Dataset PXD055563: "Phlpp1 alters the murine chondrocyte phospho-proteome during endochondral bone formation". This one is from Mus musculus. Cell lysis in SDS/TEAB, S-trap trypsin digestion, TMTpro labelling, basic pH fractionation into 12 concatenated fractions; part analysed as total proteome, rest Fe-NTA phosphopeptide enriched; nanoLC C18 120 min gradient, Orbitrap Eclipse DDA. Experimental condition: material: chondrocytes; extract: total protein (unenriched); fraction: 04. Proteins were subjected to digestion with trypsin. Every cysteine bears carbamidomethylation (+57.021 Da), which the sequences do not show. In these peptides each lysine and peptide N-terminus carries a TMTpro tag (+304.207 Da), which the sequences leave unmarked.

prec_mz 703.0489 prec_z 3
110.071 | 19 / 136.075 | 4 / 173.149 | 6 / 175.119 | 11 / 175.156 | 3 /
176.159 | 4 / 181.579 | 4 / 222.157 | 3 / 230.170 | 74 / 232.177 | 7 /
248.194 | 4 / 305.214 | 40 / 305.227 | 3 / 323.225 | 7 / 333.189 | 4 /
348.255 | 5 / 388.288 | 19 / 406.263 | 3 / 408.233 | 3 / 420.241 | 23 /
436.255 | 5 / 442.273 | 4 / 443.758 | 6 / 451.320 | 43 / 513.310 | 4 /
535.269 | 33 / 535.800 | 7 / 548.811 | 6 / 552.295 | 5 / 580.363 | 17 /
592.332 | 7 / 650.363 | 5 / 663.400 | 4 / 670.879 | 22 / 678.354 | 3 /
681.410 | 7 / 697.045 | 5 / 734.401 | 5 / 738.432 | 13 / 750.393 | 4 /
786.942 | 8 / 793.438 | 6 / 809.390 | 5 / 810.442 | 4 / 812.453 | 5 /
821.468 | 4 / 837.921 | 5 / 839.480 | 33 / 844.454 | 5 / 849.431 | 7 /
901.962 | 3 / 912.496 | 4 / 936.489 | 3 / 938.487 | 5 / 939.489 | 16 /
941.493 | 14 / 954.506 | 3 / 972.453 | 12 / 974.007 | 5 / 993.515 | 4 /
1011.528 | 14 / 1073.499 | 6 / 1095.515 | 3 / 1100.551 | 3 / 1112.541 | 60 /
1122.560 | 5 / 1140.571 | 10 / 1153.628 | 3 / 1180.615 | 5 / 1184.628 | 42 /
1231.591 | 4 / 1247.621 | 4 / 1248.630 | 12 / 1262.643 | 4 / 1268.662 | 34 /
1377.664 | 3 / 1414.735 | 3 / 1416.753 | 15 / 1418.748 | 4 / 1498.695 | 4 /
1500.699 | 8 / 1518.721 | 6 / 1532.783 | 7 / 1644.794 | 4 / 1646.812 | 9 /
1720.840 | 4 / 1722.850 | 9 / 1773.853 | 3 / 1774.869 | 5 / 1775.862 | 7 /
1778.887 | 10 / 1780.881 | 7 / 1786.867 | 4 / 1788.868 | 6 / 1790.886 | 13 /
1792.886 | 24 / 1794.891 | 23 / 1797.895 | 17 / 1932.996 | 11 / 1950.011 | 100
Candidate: DDKEGDTGTEK 0.99
Modifications: only the fixed ones
Molecular formula: C70[13C]21H150N16[15N]6O33
Theoretical neutral mass: 2106.1262 Da
From protein: High mobility group nucleosome-binding domain-containing protein 5 (Hmgn5, Q9JL35)
Position in protein: 200-210
Organism: Mus musculus
Residues whose order the peaks leave open: none
Fragment annotation: 305.214 (cleaved tag) | 420.241 (b1) | 451.320 (y1) | 535.269 (b2) | 548.811 (b4 2+) | 580.363 (y2) | 663.400 (y3-H2O) | 681.410 (y3) | 697.045 (precursor-H2O 3+) | 734.401 (int(DKEG)) | 738.432 (y4) | 786.942 (y9 2+) | 821.468 (y5-H2O) | 839.480 (y5) | 844.454 (y10 2+) | 936.489 (y6-H2O) | 954.506 (y6) | 993.515 (y7-H2O) | 1011.528 (y7) | 1122.560 (y8-H2O) | 1140.571 (y8) | 1153.628 (b5) | 1268.662 (b6)